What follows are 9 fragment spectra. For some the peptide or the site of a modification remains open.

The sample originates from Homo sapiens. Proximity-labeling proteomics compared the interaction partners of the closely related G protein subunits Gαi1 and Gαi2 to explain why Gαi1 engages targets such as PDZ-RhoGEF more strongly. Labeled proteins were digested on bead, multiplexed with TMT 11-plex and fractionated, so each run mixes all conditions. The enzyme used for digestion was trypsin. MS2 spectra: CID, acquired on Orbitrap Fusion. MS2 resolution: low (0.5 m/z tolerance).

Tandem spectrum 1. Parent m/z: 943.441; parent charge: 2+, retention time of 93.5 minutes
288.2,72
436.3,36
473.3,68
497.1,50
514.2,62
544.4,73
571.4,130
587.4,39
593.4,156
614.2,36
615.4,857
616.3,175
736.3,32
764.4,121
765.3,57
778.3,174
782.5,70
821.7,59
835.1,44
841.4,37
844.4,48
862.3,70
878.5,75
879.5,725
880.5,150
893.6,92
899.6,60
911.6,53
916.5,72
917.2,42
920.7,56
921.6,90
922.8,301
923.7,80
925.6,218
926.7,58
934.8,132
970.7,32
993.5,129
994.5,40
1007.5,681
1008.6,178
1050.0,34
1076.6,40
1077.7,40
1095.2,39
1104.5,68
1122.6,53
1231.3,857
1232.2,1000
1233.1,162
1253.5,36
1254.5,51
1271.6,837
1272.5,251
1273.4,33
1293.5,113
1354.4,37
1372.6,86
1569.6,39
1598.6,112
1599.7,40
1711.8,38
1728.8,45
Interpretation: (+229.16)-SFEGNN(+0.98)NYDTPELR
Reliability: 0.95
Other possibilities: none
What each peak is: 288.2 = y2, 436.3 = a2, 514.2 = y4, 593.4 = b3, 615.4 = y5, 616.3 = y5 M+1, 764.4 = b5, 765.3 = b5 M+1, 862.3 = b6-17, 879.5 = b6, 880.5 = b6 M+1, 893.6 = y7, 934.8 = p-18^2, 993.5 = b7, 994.5 = b7 M+1, 1007.5 = y8, 1008.6 = y8 M+1, 1104.5 = y9-18, 1122.6 = y9, 1253.5 = b9-18, 1254.5 = b9-17, 1271.6 = b9, 1272.5 = b9 M+1, 1293.5 = y11, 1372.6 = b10, 1569.6 = y13, 1598.6 = b12, 1599.7 = b12 M+1, 1711.8 = b13

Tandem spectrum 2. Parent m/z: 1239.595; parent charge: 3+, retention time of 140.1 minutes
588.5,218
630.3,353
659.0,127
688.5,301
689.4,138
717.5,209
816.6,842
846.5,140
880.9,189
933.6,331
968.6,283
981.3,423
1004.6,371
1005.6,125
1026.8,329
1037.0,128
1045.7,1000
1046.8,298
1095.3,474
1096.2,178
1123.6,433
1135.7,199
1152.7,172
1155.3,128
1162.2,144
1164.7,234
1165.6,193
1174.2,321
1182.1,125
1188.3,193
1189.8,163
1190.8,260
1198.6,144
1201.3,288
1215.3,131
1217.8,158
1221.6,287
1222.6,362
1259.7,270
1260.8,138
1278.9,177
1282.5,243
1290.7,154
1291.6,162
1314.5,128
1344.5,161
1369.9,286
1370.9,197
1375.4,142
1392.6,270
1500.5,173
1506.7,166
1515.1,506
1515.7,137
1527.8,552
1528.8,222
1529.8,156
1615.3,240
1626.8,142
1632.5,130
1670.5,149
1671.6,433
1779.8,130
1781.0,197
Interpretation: (+229.16)-ELTDRNWDQEDEAEEVGTFSMASEEVLK(+229.16) with an M+1 precursor
Reliability: 0.85
Other possibilities: none
What each peak is: 588.5 = y3, 630.3 = b8^2, 688.5 = b4, 689.4 = b4 M+1, 717.5 = y4, 816.6 = b11^2, 846.5 = y5, 880.9 = b12^2, 933.6 = y6, 981.3 = b14^2, 1004.6 = y7, 1005.6 = y7 M+1, 1045.7 = b15^2, 1095.3 = b16^2, 1123.6 = b17^2, 1135.7 = y8, 1174.2 = b18^2, 1222.6 = y9, 1259.7 = b8, 1260.8 = b8 M+1, 1291.6 = b20^2, 1369.9 = y10, 1370.9 = y10 M+1, 1392.6 = b22^2, 1500.5 = b24^2, 1515.1 = y24^2, 1527.8 = y12, 1528.8 = y12 M+1, 1626.8 = y13, 1670.5 = y27-18^2 or b27^2

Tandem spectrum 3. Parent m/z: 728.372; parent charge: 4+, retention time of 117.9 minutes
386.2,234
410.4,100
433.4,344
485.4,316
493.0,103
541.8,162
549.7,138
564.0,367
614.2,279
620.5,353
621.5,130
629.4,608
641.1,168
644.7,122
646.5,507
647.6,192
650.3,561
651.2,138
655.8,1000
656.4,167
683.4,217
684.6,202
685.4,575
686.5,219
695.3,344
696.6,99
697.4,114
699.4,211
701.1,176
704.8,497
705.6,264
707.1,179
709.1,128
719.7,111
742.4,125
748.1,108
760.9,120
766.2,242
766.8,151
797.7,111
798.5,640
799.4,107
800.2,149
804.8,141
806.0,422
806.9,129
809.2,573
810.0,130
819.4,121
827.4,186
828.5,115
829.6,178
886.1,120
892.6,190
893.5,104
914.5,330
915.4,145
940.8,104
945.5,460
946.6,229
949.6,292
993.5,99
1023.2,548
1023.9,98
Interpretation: (+229.16)-QSLAVHFNIQQDC(+57.02)GHFLAEVPNR with an M+1 precursor
Reliability: 0.99
Other possibilities: none
What each peak is: 386.2 = y3, 433.4 = b6^2, 485.4 = y4, 564.0 = b8^2, 614.2 = y5, 620.5 = b9^2, 629.4 = b4, 650.3 = y11^2, 655.8 = b15^3, 685.4 = y6, 686.5 = y6 M+1, 704.8 = b16^3, 798.5 = y7, 799.4 = y7 M+1, 806.0 = b12^2, 809.2 = b19^3, 886.1 = b13^2, 892.6 = y15^2, 914.5 = b14^2, 945.5 = y8, 946.6 = y8 M+1, 949.6 = y16^2, 1023.2 = y17^2

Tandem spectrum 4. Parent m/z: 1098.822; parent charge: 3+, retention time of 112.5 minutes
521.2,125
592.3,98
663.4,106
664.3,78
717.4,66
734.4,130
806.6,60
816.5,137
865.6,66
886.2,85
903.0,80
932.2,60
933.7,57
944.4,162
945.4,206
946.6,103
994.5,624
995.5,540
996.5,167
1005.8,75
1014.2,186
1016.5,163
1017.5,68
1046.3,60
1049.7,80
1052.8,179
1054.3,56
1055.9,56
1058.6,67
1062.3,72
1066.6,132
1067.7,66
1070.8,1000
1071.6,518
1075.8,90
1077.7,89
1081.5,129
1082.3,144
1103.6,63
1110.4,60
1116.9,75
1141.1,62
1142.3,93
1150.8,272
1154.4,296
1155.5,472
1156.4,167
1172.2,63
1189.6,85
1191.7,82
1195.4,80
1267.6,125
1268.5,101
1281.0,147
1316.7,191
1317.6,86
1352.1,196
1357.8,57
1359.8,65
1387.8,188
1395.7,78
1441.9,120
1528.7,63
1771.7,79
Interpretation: (+229.16)-SGLDDVEASSSYSN(+0.98)EQQLC(+57.02)PYAAAGEC(+57.02)R
Reliability: 0.80
Other possibilities: none
What each peak is: 521.2 = y4, 592.3 = y5, 663.4 = y6, 734.4 = y7, 816.5 = b6, 945.4 = b7, 946.6 = b7 M+1, 994.5 = y9, 1016.5 = b8, 1017.5 = b8 M+1, 1052.8 = y18^2, 1070.8 = b18^2, 1103.6 = b9, 1154.4 = y10, 1267.6 = y11, 1268.5 = y11 M+1, 1316.7 = b22^2, 1352.1 = b23^2, 1387.8 = b24^2, 1395.7 = y12, 1771.7 = b15

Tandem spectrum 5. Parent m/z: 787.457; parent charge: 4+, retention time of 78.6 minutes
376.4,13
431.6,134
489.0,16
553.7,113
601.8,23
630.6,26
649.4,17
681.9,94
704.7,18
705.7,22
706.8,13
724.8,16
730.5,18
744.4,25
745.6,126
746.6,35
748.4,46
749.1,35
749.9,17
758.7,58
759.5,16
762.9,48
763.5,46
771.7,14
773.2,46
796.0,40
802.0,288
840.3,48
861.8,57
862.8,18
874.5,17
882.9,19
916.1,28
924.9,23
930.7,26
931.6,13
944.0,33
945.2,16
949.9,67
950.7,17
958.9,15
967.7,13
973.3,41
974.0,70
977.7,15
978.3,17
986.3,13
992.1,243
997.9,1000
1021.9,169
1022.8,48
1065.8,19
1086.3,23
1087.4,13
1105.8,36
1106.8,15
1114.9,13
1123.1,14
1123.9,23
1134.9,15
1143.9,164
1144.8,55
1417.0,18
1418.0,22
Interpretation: (+229.16)-NLSP(+15.99)SFSRPASTIARPNMALGK(+229.16)K(+229.16)
Reliability: 0.40
Other possibilities: none
What each peak is: 553.7 = y6^2, 744.4 = b5, 745.6 = b12^2, 802.0 = y18^3, 916.1 = b15^2, 997.9 = y15-18^2, 1021.9 = b17^2, 1105.8 = y6, 1106.8 = y6 M+1

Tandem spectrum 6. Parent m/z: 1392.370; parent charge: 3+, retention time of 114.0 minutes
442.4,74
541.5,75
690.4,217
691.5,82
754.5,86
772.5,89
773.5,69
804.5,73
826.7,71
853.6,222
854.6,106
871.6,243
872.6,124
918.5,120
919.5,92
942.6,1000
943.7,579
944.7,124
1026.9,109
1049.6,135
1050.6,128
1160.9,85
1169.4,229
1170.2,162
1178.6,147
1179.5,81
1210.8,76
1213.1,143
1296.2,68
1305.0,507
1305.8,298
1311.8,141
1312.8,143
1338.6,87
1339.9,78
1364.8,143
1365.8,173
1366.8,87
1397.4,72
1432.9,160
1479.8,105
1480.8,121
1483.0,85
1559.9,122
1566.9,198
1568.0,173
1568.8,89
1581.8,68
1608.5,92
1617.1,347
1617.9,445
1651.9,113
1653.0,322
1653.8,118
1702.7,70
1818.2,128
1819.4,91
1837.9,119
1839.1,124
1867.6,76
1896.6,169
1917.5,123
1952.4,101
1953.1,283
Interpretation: (+229.16)-IVVGSSVAPGNTAPSPSSPTSPTSDATTSLEMN(+0.98)NPHAIPR
Reliability: 0.50
Other possibilities: (+229.16)-IVVGSSVAPGNTAPSPSSPTSPTSDATTSLEMNN(+0.98)PHAIPR, 0.05
These differ only in where the modification sits.
What each peak is (best match): 442.4 = b2, 541.5 = b3, 690.4 = y6 or y12^2, 754.5 = b6-18, 772.5 = b6, 804.5 = y7, 853.6 = b7-18, 854.6 = b7-18 M+1, 871.6 = b7, 872.6 = b7 M+1, 919.5 = y8, 942.6 = b8, 943.7 = b8 M+1, 1050.6 = y9, 1210.8 = b11, 1213.1 = y23^2, 1296.2 = y25-18^2, 1305.0 = y25^2, 1311.8 = b12, 1312.8 = b12 M+1, 1364.8 = b13-18, 1365.8 = b13-17, 1366.8 = b13-17 M+1, 1397.4 = y27^2, 1432.9 = y28^2, 1479.8 = b14, 1480.8 = y13, 1559.9 = y31-18^2, 1566.9 = b15, 1568.0 = b15 M+1, 1581.8 = y14, 1608.5 = y32-18^2, 1617.1 = y32^2, 1653.0 = y33^2 or y15, 1702.7 = y34^2, 1818.2 = y37^2, 1837.9 = y17-17 or b18, 1867.6 = y38^2, 1952.4 = b38^2

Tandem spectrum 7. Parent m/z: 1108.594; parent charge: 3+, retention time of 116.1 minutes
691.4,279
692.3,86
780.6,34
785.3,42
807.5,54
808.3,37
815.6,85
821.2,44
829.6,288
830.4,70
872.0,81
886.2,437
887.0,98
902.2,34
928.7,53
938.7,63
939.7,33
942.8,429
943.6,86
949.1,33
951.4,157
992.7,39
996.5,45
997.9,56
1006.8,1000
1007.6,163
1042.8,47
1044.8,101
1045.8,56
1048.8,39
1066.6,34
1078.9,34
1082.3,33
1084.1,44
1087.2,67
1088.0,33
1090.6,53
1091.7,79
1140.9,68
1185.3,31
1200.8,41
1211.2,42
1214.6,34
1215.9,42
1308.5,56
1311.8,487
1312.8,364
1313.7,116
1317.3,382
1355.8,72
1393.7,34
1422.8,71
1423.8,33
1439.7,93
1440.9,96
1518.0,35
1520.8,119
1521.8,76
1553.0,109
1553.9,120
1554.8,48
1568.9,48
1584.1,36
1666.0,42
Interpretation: (+229.16)-QQQPQVQYYQHLLQPIGPQQPPPQPR with an M+1 precursor
Reliability: 0.65
Other possibilities: (+229.16)-QQQPQVQYYQ(+0.98)HLLQPIGPQQPPPQPR, 0.05; (+229.16)-QQQPQVQYYQHLLQ(+0.98)PIGPQQPPPQPR, 0.05
Deamidation and a 13C precursor both add about 1 Da.
What each peak is (best match): 691.4 = y6, 692.3 = y6 M+1, 829.6 = b11^2, 886.2 = b12^2, 902.2 = y16^2, 938.7 = b6, 939.7 = b6 M+1, 942.8 = b13^2, 1006.8 = b14^2, 1044.8 = y9, 1045.8 = y9 M+1, 1066.6 = b7, 1214.6 = y11, 1311.8 = y12, 1312.8 = y12 M+1, 1439.7 = y13, 1440.9 = y13 M+1, 1520.8 = b10, 1521.8 = b10 M+1, 1553.0 = y14, 1553.9 = y14 M+1, 1666.0 = y15

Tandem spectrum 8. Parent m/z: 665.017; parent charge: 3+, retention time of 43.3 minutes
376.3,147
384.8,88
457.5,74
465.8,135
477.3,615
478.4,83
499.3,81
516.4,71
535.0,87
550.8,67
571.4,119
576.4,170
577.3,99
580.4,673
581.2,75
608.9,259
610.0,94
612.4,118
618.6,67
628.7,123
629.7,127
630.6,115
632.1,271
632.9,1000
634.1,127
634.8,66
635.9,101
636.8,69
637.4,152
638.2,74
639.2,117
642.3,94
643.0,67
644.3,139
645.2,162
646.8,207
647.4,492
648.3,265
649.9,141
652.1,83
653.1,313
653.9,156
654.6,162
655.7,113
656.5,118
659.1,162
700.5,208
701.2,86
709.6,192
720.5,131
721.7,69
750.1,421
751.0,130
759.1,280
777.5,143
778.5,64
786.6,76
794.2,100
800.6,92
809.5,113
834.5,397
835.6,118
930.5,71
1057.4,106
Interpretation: no peptide assigned

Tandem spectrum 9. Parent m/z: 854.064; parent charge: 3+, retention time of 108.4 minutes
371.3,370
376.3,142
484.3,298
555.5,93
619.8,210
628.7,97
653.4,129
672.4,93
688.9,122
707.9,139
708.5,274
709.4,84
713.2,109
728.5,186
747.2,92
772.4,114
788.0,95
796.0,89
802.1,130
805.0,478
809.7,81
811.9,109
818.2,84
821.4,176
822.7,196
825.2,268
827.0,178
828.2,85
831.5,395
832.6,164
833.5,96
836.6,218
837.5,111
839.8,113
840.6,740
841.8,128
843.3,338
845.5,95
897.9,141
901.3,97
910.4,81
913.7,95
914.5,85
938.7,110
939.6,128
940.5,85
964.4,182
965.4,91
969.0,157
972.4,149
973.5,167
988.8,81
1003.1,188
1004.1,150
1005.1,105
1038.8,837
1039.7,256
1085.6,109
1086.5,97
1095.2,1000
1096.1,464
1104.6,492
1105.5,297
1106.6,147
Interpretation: (+229.16)-TFSEC(+57.02)SYPETEEEGEALPVR with an M+1 precursor
Reliability: 0.80
Other possibilities: none
What each peak is: 371.3 = y3, 484.3 = y4, 555.5 = y5, 728.5 = y13^2, 845.5 = b12^2, 938.7 = b14^2, 1003.1 = b15^2, 1038.8 = b16^2, 1095.2 = b17^2, 1104.6 = b7, 1105.5 = b7 M+1